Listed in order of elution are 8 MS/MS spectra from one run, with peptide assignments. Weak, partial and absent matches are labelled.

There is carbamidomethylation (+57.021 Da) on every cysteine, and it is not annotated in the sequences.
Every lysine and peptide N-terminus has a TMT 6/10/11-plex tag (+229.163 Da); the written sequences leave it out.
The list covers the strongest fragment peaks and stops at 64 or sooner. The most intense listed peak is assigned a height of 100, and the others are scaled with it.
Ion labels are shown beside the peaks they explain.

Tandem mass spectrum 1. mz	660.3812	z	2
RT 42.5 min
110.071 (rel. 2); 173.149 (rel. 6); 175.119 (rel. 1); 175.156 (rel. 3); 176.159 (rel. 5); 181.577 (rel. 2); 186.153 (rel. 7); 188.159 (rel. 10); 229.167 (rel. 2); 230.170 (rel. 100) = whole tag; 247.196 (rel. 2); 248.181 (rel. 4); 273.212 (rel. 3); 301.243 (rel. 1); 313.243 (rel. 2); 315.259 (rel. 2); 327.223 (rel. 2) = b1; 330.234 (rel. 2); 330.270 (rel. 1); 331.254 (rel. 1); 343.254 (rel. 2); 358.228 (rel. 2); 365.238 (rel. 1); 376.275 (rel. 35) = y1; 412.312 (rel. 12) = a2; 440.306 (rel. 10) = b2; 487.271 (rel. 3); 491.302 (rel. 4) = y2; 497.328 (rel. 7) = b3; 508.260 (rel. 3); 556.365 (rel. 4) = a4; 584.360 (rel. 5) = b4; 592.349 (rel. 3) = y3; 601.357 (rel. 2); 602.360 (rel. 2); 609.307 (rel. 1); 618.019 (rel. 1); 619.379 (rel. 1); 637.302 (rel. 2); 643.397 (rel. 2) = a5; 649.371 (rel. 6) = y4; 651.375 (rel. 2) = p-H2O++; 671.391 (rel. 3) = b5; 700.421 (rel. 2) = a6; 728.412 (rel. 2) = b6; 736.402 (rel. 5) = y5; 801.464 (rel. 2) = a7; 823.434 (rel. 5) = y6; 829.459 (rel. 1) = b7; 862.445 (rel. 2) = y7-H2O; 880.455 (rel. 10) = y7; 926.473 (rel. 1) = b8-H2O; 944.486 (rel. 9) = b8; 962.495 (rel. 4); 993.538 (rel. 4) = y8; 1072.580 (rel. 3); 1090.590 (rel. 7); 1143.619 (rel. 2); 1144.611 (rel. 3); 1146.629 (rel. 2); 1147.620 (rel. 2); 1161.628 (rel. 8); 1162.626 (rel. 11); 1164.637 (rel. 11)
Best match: PLGSSGTDK - almost certain

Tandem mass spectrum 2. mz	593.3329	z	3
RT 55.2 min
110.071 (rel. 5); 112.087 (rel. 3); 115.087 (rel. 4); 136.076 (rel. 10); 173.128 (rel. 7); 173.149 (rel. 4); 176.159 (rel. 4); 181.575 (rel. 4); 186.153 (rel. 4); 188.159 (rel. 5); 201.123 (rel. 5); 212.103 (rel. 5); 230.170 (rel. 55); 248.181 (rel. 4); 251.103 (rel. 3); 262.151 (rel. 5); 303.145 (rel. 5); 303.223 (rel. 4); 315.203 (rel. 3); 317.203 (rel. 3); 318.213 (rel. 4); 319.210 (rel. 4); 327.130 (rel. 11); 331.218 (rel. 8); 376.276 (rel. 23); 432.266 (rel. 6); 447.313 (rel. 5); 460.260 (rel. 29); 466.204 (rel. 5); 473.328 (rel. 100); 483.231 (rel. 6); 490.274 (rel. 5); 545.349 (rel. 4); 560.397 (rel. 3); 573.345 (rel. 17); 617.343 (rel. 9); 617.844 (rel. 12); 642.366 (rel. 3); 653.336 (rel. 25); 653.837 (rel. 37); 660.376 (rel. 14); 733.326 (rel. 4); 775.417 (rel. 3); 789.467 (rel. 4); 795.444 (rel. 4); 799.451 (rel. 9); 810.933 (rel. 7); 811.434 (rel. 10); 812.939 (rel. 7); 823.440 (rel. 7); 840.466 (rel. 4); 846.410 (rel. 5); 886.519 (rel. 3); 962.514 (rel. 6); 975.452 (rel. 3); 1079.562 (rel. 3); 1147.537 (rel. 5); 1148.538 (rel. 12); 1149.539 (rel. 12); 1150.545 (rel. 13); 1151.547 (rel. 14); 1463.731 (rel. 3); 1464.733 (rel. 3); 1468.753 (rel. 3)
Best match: unassigned

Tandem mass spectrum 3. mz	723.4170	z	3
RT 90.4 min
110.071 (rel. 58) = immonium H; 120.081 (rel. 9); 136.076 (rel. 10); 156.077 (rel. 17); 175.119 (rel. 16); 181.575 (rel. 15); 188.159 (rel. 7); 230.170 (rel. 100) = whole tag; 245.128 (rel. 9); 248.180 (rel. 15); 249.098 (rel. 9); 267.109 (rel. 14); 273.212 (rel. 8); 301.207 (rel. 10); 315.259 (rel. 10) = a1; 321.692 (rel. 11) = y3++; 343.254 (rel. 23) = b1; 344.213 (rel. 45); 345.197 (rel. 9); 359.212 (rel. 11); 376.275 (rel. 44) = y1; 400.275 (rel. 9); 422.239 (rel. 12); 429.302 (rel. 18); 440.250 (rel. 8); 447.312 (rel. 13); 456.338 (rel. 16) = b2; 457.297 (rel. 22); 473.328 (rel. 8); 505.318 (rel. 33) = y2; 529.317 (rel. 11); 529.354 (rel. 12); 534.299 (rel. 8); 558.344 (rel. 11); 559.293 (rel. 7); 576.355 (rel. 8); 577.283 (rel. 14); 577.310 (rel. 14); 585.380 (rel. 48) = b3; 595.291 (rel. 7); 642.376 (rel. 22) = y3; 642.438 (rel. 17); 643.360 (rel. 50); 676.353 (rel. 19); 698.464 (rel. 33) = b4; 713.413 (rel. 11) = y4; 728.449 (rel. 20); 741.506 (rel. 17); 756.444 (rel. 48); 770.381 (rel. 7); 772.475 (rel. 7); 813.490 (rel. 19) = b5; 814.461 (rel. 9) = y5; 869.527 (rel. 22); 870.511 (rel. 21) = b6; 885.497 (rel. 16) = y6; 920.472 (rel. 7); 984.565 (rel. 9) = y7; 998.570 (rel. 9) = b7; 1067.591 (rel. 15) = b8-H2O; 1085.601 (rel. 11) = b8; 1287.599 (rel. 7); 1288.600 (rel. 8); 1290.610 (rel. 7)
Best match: IIEIN(deam)GQSVVATAHEK - almost certain

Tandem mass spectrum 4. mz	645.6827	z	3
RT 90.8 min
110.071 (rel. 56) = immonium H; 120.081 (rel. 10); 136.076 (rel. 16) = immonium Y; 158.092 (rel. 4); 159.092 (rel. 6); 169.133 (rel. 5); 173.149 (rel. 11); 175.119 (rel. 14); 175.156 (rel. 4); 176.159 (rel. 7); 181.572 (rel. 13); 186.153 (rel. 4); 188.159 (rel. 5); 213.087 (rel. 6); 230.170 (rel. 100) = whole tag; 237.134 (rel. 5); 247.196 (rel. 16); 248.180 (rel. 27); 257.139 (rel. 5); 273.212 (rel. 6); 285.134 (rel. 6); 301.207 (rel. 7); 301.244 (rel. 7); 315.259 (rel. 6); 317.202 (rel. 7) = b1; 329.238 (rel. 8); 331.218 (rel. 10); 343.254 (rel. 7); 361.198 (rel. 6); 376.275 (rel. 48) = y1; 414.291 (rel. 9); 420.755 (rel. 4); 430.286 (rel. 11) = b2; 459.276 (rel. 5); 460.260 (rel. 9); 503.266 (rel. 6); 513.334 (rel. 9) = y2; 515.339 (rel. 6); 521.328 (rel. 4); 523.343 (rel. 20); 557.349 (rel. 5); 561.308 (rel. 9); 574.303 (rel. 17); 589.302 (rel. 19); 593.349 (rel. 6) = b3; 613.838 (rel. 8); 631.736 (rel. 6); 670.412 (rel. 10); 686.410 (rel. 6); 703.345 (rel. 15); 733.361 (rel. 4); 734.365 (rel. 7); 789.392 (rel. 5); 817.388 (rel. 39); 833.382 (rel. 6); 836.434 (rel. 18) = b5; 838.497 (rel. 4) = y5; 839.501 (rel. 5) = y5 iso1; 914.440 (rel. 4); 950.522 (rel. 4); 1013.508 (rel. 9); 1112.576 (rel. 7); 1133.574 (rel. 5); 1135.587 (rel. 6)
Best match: SLYQDLM(ox)PDLHK with an M+1 precursor - highly likely

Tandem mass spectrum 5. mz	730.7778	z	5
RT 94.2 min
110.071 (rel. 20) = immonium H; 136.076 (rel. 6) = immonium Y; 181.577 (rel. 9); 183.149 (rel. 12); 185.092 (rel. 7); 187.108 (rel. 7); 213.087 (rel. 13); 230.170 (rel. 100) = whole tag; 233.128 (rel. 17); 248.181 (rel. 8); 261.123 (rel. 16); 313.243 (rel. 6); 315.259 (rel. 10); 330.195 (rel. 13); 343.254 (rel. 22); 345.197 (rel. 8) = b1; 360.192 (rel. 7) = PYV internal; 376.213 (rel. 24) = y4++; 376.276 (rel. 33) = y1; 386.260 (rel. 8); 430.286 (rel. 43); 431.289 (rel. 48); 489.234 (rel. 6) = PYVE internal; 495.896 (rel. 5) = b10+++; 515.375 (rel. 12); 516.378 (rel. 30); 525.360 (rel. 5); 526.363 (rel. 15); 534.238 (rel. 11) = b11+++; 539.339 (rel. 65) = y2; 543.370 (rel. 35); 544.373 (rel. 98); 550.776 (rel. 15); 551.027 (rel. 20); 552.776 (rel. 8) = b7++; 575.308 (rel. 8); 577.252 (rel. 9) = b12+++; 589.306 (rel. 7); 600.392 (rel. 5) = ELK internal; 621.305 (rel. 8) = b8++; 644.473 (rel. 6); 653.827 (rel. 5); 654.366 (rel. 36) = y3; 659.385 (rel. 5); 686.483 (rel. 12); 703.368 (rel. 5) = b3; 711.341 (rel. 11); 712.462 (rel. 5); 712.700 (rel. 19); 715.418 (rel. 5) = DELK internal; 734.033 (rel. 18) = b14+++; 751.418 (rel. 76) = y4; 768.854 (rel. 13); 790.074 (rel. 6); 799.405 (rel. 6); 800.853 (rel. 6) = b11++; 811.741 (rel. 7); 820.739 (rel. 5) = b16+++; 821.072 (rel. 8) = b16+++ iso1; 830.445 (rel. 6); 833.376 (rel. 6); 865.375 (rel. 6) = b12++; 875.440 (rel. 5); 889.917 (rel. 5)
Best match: DRW(ox)MNVGHEDDELKPYVEPLPDYK with an M+1 precursor - about even; or DRWM(ox)NVGHEDDELKPYVEPLPDYK with an M+1 precursor - about even

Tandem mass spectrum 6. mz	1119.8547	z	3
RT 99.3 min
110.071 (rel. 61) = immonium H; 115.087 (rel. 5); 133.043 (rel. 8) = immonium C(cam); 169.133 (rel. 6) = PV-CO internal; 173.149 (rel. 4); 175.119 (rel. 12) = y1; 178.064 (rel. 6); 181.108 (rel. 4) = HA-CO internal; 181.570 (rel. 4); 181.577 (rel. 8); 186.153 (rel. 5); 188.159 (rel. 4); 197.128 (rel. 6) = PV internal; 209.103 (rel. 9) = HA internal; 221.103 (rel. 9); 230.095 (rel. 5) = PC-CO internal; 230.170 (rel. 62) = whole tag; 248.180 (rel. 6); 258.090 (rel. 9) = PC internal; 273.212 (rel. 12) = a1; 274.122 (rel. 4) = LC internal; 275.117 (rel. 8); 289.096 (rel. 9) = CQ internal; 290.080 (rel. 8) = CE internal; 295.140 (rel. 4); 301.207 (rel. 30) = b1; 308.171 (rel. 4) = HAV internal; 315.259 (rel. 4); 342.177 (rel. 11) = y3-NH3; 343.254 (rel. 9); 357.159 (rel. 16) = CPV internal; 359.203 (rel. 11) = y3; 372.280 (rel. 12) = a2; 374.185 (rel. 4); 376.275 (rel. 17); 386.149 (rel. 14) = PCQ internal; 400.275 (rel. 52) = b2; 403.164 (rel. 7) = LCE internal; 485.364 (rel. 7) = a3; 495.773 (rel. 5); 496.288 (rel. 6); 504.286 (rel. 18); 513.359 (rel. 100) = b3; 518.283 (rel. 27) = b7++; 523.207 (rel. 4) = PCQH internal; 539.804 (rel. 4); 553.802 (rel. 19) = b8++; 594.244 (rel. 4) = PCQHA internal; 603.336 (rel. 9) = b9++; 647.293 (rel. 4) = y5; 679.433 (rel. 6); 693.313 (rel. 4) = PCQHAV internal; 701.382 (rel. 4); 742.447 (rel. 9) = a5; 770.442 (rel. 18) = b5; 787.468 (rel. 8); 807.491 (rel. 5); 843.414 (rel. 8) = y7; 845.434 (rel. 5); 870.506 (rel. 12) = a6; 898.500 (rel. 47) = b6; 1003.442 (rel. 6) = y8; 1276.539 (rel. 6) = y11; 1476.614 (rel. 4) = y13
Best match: AVLPCQHAVLCELCAEGSECPVCQPSR with an M+1 precursor - almost certain

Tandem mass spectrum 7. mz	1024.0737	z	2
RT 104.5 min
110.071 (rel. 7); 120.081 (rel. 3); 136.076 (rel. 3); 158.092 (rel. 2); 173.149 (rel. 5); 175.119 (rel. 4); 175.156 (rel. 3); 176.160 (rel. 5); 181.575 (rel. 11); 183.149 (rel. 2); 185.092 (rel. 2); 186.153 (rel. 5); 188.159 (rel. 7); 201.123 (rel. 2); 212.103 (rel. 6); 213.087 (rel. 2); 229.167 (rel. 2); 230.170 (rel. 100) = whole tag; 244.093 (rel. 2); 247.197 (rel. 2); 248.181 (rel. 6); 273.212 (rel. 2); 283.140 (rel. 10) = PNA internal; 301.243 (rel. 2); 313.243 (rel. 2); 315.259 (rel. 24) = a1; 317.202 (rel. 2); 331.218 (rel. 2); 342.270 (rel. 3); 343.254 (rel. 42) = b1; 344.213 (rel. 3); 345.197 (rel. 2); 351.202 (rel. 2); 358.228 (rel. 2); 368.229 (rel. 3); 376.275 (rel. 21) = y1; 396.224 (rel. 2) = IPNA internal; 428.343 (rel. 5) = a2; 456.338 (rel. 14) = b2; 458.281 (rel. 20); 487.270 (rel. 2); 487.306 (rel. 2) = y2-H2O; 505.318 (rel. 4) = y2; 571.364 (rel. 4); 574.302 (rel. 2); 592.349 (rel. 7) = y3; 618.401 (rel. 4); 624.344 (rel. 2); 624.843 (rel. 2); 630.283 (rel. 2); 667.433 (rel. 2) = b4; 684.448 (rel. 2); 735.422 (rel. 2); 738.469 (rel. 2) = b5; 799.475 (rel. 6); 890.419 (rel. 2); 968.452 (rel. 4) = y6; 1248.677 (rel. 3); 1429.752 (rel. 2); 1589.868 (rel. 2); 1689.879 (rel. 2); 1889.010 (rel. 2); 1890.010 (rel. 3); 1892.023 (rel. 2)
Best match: LIPNAIQVCTDSEK with an M+1 precursor - highly likely

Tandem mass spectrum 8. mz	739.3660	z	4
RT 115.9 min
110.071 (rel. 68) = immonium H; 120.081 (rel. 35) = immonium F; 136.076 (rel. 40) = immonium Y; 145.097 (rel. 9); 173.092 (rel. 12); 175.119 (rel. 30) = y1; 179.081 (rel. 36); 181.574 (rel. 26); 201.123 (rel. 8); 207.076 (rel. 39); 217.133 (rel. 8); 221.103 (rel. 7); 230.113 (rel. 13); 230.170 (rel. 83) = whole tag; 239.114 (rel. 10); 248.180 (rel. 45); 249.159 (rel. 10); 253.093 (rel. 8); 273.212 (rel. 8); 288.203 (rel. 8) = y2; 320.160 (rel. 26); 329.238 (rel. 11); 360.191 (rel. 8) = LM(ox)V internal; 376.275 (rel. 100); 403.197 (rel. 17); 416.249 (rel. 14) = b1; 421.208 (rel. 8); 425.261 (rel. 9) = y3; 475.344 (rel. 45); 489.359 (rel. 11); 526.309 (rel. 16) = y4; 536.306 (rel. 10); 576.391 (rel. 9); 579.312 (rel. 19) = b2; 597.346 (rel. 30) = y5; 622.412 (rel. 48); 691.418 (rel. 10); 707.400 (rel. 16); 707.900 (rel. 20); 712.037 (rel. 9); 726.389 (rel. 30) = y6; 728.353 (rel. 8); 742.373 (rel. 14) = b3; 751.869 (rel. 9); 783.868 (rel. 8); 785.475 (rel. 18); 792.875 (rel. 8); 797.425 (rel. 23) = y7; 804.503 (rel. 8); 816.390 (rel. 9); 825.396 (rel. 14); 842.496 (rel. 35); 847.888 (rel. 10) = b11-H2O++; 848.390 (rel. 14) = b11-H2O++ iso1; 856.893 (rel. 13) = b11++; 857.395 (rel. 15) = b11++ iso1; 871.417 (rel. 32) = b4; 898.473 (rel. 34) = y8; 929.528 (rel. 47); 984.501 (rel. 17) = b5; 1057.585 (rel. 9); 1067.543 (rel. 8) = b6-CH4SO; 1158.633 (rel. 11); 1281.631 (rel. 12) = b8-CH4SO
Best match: WYYELM(ox)VDHTEPFVTAEATHLR with an M+1 precursor - highly likely

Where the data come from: Material from Mus musculus was analysed. Proteins were subjected to digestion with trypsin. Fragmentation: HCD; instrument: Orbitrap Eclipse.